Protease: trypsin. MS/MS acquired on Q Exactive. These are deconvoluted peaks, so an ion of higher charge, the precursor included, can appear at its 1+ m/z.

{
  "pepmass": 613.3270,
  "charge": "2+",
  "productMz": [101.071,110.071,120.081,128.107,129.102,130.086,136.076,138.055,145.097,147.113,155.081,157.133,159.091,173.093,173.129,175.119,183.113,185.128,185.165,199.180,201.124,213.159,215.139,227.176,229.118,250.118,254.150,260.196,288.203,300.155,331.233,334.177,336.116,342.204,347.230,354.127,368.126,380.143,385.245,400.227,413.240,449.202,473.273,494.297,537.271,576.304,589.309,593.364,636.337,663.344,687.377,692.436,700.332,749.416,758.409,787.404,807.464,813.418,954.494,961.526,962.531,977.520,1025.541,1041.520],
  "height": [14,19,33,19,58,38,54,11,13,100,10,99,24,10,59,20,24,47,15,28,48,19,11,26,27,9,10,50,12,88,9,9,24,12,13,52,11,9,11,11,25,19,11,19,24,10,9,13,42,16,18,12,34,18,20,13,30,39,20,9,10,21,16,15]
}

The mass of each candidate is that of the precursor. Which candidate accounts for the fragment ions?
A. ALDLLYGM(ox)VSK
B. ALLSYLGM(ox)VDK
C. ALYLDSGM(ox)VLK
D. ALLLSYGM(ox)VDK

A: ALDLLYGM(ox)VSK.

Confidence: 99%
Assigned peaks:
| m/z | ion |
|---|---|
| 147.113 | y1 |
| 537.271 | y5 |
| 700.332 | y6 |
| 813.418 | y7 |
| 1041.520 | y9 |
| 185.128 | b2 |
| 300.155 | b3 |
| 413.240 | b4 |
| 129.102 | y1-18 |
| 130.086 | y1-17 |
| 473.273 | y5-64 |
| 636.337 | y6-64 |
| 749.416 | y7-64 |
| 157.133 | a2 |
| 385.245 | a4 |
| 334.177 | internal-LYG |
| 342.204 | internal-LDL |
| 368.126 | internal-YGM(ox) |
| 136.076 | imm(Y) |